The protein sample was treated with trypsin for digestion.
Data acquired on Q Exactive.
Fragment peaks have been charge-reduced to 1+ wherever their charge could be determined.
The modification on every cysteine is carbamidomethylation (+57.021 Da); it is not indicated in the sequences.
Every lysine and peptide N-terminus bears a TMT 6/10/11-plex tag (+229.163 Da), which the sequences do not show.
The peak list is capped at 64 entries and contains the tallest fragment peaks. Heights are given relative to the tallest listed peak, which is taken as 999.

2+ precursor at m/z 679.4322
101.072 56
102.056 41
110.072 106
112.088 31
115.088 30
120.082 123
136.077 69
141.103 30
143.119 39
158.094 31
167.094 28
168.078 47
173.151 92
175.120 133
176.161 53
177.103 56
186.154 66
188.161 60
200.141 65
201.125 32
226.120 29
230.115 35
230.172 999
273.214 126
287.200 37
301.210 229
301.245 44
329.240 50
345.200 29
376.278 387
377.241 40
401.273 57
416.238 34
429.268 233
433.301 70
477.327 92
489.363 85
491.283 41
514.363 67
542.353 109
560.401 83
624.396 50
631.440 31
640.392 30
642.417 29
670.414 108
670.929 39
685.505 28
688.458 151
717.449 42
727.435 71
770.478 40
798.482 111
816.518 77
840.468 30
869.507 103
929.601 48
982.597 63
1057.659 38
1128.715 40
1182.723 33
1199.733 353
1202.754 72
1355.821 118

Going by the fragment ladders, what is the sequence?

The precursor's neutral mass is 1356.850 Da, given m/z 679.4322 and charge 2+.

From the C-terminus, the y series, with water plus one proton (19.018) as its origin:
y1 376.278: +357.260 = K(+229.16)
y2 489.363: +113.085 = L/I
y3 560.401: +71.038 = A
y4 631.440: +71.039 = A
y5 688.458: +57.018 = G
y6 816.518: +128.060 = Q
y7 929.601: +113.083 = L/I
y8 1057.659: +128.058 = Q
Intact peptide (MH+) less the final y ion: 300.20 = A with the terminal +229.16

b fragments, read from the N-terminus, starting with one proton (1.007):
b1 301.210: +300.203 = A with the terminal +229.16
b2 429.268: +128.058 = Q
b3 542.353: +113.085 = L/I
b4 670.414: +128.061 = Q
b5 727.435: +57.021 = G
b7 869.507: +142.072 = a mass that would fit A + A
b8 982.597: +113.090 = L/I
Subtracting water and the last b ion from MH+: 357.25 = K(+229.16)

Record: peptide AQLQGAALK, matched; mass 1356.849 Da, calculated. Telling L from I takes more than these masses.

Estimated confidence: almost certain, 99%
Labelled peaks:
| m/z | ion |
|---|---|
| 101.07 | Imm-Q |
| 230.17 | whole tag |
| 273.21 | a1 |
| 301.21 | b1 |
| 376.28 | y1 |
| 401.27 | a2 |
| 429.27 | b2 |
| 489.36 | y2 |
| 514.36 | a3 |
| 542.35 | b3 |
| 560.40 | y3 |
| 631.44 | y4 |
| 642.42 | a4 |
| 670.41 | b4 |
| 670.93 | parent-NH3^2 |
| 688.46 | y5 |
| 727.44 | b5 |
| 816.52 | y6 |
| 869.51 | b7 |
| 929.60 | y7 |
| 982.60 | b8 |
| 1057.66 | y8 |